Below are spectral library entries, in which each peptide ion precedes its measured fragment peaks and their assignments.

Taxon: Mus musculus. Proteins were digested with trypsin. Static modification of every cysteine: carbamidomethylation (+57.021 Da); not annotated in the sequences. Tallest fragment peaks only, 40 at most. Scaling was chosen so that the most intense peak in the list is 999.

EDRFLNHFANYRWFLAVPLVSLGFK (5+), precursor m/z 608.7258
102.055|371 [a1]
110.072|164 [immonium H]
120.081|385 [immonium F]
129.102|699 [y1-18]
147.113|292 [y1]
183.149|355 [internal-PL-28]
211.144|218 [internal-PL]
319.197|243
351.203|271 [y3]
430.766|520 [y8^2]
432.281|269
442.722|157
456.720|234 [b7^2]
464.287|159 [y4]
530.253|159 [b8^2]
551.318|625 [y5]
561.325|313
593.310|235
623.639|163
632.362|528
632.970|408 [b14^3]
633.292|382
650.387|719 [y6]
657.831|384
670.664|474 [b15^3]
694.342|651 [b16^3]
722.350|635
729.378|208
746.404|971
763.473|286 [y7]
777.867|168
786.872|999
860.522|483 [y8]
948.955|228 [b14^2]
1005.496|309 [b15^2]
1027.011|231
1041.009|764 [b16^2]
1090.547|183 [b17^2]
1091.045|293 [b17^2+i]
1331.567|163
Estimated confidence: 99%

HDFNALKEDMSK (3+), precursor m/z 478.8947
101.071|85
102.055|77 [immonium E]
110.072|766 [immonium H]
120.081|270 [immonium F]
129.102|999 [y1-18]
130.086|271 [y1-17]
136.076|264
147.113|339 [y1]
157.133|452
173.128|213
175.120|200
185.128|256
185.165|127
187.144|191
201.123|85
234.145|212 [y2]
249.160|85
253.093|184 [b2]
271.176|88
299.171|92 [internal-NAL]
345.213|77
361.217|113
365.186|111 [y3]
441.245|87
462.268|126
514.203|238 [b4]
535.747|100 [b9^2]
542.812|82
546.323|203
557.248|95 [a5]
563.317|367
579.321|141
585.242|394 [b5]
591.245|80 [y5-18]
609.252|213 [y5]
660.851|85
698.324|118 [b6]
737.349|201 [y6]
773.451|604
844.490|229
Estimated confidence: 99%